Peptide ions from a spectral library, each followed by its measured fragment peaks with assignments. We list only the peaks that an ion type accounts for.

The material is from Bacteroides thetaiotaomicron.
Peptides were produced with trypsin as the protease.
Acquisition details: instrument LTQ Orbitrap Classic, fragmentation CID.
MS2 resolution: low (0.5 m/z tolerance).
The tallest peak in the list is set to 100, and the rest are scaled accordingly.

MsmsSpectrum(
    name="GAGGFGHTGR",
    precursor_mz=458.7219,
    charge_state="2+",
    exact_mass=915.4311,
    x=[175.2,232.2,243.1,333.3,337.9,343.3,366.4,372.2,385.9,390.2,394.9,429.2,430.4,449.7,452.3,470.3,471.4,509.4,527.3,528.5,566.4,584.4,667.4,674.4,675.4,685.4,731.6,788.4,789.5],
    ab=[5,7,3,15,10,9,15,3,11,8,87,5,10,100,4,12,2,2,47,5,3,10,3,12,2,4,3,10,2],
    ion=["y1","y2","b4","y3","y6 2+","b8 2+","y7 2+","b5-H2O","y8-H2O 2+","b5","y8 2+","b6-H2O","y9 2+","precursor-H2O 2+","y4-H2O","y4","y4 iso1","y5-H2O","y5","y5 iso1","b7-H2O","b7","b8-H2O","y6","y6 iso1","b8","y7","y8","y8 iso1"]
)
Est. probability: 0.99

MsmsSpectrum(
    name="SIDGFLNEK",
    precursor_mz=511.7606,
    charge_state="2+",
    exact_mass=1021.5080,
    x=[173.2,201.1,316.3,390.4,411.8,503.1,615.2,650.5,707.4,822.4],
    ab=[16,12,4,8,3,37,4,4,13,100],
    ion=["a2","b2","b3","y3","y7 2+","precursor-H2O 2+","b6-H2O","y5","y6","y7"]
)
Est. probability: 0.99

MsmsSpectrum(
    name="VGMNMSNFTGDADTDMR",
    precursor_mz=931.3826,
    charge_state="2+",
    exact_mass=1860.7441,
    x=[306.2,522.3,533.3,637.4,708.5,717.4,788.1,823.5,853.4,863.5,864.4,880.4,922.5,964.4,965.5,981.5,1128.5,1137.5,1154.4,1207.4,1208.4,1225.5,1242.5,1311.6,1329.6,1330.7,1340.5,1460.6,1538.5,1556.5,1557.5],
    ab=[32,27,8,44,48,11,11,17,9,11,18,91,29,12,15,100,48,8,29,9,10,14,31,9,77,12,24,20,9,37,7],
    ion=["y2","y4","b5","y5","y6","b7-NH3","y14 2+","y7","y15 2+ or a8","b8-H2O or y8-NH3","b8-NH3","y8","precursor-H2O 2+","b9-H2O or y9-NH3","b9-NH3","y9","y10","b11-NH3","b11","b12-H2O","b12-NH3","b12","y11","y12-H2O","y12","y12 iso1","b13","y13","b15-H2O","b15","b15 iso1"]
)
Est. probability: 0.99

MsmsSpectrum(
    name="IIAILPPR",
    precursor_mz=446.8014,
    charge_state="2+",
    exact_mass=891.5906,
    x=[175.1,227.2,272.2,298.3,369.4,411.5,437.6,482.5,524.7,595.5,666.6,667.6],
    ab=[45,23,22,19,58,100,67,42,15,53,92,15],
    ion=["y1","b2","y2","b3","y3","b4","precursor-H2O 2+","y4","b5","y5","y6","y6 iso1"]
)
Est. probability: 0.99

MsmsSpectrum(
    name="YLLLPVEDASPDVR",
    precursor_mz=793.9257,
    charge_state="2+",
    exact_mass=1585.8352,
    x=[249.2,274.3,277.1,390.1,475.4,486.4,503.2,542.8,599.4,644.3,655.9,759.4,888.4,1014.6,1084.5,1085.6,1101.5,1197.8,1310.6,1313.6],
    ab=[3,5,7,10,7,8,10,5,6,3,3,4,3,3,100,1,7,8,3,5],
    ion=["a2","y2","b2","b3","a4","y4","b4","y10 2+","y11 2+","y6","y12 2+","y7","y8","b9","y10","y10 iso1","b10","y11","y12","b12"]
)
Est. probability: 0.99

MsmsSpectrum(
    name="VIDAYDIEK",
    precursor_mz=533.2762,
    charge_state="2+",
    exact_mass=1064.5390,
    x=[185.1,213.1,328.3,399.3,504.3,524.5,667.4,738.4,853.4,854.3],
    ab=[8,12,3,3,3,9,8,7,100,2],
    ion=["a2","b2","b3","b4","y4","precursor-H2O 2+","y5","y6","y7","y7 iso1"]
)
Est. probability: 0.99